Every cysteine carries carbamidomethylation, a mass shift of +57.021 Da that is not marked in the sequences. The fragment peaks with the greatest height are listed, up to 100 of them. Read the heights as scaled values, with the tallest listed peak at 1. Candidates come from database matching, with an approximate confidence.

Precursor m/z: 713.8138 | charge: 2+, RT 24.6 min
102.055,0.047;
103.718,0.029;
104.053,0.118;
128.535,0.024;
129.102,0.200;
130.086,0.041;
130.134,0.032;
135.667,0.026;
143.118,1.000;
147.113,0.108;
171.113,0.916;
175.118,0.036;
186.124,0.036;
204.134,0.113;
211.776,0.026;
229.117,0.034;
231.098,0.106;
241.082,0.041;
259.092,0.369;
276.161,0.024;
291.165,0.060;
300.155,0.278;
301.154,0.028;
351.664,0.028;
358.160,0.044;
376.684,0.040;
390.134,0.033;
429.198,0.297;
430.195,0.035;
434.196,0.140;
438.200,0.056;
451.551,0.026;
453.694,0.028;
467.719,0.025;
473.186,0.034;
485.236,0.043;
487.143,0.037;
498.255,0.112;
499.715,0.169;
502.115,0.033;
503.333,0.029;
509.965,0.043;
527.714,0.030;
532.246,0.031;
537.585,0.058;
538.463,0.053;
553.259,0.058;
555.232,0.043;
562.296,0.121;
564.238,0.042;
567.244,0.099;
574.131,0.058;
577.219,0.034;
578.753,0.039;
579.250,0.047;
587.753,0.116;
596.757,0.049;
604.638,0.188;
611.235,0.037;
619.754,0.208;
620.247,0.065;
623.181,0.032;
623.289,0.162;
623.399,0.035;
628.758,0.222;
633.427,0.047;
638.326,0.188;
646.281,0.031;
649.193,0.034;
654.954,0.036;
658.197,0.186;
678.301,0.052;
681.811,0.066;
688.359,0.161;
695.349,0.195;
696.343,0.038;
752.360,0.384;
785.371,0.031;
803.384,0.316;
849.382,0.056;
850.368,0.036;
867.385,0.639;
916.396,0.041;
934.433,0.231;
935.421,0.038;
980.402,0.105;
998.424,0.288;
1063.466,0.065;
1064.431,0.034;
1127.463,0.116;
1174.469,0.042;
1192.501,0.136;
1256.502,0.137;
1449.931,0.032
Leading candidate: AVEEMN(+0.98)GKEM(+15.99)SGK, 99%
Modified residues: deamidation on N6 and oxidation on M10
Mass error: +1.0 ppm
Bonds covered: 11 of 12
Protein match: Polyadenylate-binding protein (Pabpc4, Q6PHQ9)
Position in protein: 247-259
Peak identities: 147.113 y1 +K, 204.134 y2 +G, 291.165 y3 +S, 438.200 y4 +M(+15.99), 567.244 y5 +E, 752.360 y7 +GK, 376.684 y7^2, 867.385 y8 +N(+0.98), 434.196 y8^2, 998.424 y9 +M, 499.715 y9^2, 1127.463 y10 +E, 564.238 y10^2, 1256.502 y11 +E, 628.758 y11^2, 678.301 y12^2 +V, 171.113 b2 +AV, 300.155 b3 +E, 429.198 b4 +E, 129.102 y1-18, 130.086 y1-17, 186.124 y2-18, 688.359 y7-64, 803.384 y8-64, 849.382 y8-18, 850.368 y8-17, 934.433 y9-64, 467.719 y9-64^2, 1063.466 y10-64, 555.232 y10-18^2, 596.757 y11-64^2, 619.754 y11-18^2, 620.247 y11-17^2, 143.118 a2, 681.811 prec-64^2, 229.117 internal VE, 231.098 internal EE-28, 241.082 internal EE-18, 259.092 internal EE, 358.160 internal VEE, 390.134 internal EEM, 430.195 internal N(+0.98)GKE, 102.055 imm(E), 104.053 imm(M)

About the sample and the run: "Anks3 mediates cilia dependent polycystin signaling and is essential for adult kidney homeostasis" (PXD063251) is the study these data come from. Sampled organism(s): Mus musculus. Experimental condition: strain: Pkd1 flox/flox; Pax8rtTA; TetOCre; material: primary kidney cell culture; extract: anti-Anks3 immunoprecipitate, 75 kDa gel band. Digestion was done with trypsin. For these measurements the instrument was Q Exactive Plus.